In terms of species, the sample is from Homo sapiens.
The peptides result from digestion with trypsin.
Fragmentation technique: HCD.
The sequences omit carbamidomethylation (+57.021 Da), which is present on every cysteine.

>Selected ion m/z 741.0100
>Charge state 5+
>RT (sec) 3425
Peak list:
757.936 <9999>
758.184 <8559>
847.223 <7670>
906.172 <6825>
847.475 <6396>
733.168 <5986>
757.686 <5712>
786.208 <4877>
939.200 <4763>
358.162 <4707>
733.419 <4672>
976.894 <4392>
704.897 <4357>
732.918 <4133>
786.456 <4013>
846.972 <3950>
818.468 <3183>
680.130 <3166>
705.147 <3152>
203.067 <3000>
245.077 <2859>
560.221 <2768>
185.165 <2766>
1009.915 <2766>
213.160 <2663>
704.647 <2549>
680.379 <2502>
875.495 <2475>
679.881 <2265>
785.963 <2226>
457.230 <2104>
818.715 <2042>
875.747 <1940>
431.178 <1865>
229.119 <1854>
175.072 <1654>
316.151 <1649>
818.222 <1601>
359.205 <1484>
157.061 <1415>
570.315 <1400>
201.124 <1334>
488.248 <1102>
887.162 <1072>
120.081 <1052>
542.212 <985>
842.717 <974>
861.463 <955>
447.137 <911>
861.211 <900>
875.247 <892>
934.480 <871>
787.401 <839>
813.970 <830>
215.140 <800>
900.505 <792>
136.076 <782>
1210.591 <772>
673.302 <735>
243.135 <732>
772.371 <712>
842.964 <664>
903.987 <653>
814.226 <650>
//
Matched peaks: y3 at 359.205, y4 at 488.248, y7 at 787.401, y8 at 934.480, y10 at 1210.591, y15^2 at 903.987, y23^3 at 887.162, y24^3 at 906.172, y25^3 at 939.200, y26^3 at 976.894, y27^3 at 1009.915, b2 at 203.067, b3 at 316.151, b4 at 431.178, b5 at 560.221, b6 at 673.302, b7 at 772.371, b5-H2O at 542.212, a2 at 175.072, internal IDE at 358.162, internal DEIV at 457.230, imm(F) at 120.081
Sequence: SDIDEIVLVGGSTRIPKIQQLVKEFFNGKEPSR picked at isotope +1 (90%)
Mods: none
Theoretical neutral mass: 3698.9996 Da
Backbone bonds with an ion: 15 of 32
Protein: Endoplasmic reticulum chaperone BiP (HSPA5, P11021)
Location: 354-386
Neutral mass: 3700.014 Da (M+1 peak)